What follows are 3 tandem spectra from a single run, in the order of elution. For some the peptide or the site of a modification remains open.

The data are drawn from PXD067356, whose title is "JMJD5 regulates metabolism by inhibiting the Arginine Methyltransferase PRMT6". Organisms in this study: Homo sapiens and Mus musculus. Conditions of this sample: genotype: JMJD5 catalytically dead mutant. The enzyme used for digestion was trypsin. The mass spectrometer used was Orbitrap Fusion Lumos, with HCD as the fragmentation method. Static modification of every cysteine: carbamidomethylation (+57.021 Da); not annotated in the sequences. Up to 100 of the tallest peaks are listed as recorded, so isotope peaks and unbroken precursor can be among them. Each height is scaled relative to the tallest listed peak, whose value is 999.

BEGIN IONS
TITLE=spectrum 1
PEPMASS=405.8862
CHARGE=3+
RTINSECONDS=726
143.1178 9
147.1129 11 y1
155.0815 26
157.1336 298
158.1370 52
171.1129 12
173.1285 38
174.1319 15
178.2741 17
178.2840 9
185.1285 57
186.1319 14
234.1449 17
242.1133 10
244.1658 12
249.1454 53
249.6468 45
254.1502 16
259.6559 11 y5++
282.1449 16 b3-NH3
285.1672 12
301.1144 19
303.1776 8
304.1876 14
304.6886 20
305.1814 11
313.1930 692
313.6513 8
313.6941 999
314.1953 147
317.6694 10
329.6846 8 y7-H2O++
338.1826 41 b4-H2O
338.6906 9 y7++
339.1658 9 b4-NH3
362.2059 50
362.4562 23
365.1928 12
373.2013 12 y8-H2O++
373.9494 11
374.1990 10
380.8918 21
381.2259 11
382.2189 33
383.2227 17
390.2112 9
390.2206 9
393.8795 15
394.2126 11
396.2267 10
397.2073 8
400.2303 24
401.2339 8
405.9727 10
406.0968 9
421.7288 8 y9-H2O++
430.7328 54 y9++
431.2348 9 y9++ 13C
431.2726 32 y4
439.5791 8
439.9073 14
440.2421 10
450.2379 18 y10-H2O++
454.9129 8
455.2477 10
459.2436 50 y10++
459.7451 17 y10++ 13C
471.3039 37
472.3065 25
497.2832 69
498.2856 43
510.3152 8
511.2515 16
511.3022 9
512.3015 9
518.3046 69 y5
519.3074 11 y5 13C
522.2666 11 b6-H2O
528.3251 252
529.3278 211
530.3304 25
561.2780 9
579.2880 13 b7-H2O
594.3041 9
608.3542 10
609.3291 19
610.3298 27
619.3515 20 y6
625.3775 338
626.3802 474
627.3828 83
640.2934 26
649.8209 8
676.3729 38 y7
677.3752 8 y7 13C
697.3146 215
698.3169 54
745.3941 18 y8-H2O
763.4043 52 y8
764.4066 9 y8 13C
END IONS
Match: QGLGPSGTSGARK
Est. probability: 90%

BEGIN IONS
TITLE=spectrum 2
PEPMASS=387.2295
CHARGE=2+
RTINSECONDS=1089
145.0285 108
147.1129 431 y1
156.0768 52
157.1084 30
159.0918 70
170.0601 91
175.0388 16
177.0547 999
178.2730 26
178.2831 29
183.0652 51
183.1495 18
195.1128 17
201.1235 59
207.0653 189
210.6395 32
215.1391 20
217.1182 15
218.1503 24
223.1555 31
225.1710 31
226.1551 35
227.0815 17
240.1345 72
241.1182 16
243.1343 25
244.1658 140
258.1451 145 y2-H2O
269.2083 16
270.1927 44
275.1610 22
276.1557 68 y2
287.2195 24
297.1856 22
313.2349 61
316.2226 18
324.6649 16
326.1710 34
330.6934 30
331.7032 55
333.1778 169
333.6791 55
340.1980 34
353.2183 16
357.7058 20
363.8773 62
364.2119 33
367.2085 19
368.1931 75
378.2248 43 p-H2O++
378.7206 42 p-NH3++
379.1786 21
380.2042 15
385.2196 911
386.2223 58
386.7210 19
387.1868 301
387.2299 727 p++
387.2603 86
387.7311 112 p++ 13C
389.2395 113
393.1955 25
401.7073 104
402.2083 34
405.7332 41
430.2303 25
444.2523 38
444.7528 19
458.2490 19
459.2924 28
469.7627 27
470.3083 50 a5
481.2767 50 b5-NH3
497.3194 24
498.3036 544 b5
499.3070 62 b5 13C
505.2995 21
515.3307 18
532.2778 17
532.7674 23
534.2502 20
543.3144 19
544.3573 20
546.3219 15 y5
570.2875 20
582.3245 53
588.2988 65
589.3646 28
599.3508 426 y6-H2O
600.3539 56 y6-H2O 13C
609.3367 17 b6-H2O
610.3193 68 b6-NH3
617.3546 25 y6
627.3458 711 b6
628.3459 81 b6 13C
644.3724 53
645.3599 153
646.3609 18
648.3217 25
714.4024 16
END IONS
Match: (carb)-LAAAKEK
Est. probability: 55%

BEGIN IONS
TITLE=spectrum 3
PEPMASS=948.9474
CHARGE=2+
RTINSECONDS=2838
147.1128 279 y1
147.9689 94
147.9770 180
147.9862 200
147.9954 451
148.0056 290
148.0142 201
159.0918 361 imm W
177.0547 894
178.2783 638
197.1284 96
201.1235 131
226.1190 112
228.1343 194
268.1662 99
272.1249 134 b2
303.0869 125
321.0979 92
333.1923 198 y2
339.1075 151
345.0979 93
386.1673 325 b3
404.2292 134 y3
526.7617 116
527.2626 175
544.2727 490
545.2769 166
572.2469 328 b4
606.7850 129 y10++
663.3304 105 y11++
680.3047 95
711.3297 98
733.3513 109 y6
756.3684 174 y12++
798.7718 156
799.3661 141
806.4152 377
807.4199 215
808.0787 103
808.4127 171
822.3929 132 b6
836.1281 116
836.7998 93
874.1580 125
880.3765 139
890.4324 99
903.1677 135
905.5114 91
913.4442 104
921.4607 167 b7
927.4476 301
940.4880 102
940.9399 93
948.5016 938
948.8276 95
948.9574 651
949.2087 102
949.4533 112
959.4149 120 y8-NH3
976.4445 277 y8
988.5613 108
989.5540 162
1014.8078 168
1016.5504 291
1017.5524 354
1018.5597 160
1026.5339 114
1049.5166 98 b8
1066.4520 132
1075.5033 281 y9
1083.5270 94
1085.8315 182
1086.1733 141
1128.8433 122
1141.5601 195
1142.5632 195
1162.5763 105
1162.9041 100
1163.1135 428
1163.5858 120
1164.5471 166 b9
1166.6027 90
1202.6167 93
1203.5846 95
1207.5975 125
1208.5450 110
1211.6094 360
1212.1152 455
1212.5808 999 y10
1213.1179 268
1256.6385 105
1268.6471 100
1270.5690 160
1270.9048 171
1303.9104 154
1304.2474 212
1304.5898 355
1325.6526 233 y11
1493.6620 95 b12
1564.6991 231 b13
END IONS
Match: (carb)-DLNWIHVQDAEEAWK
Est. probability: 55%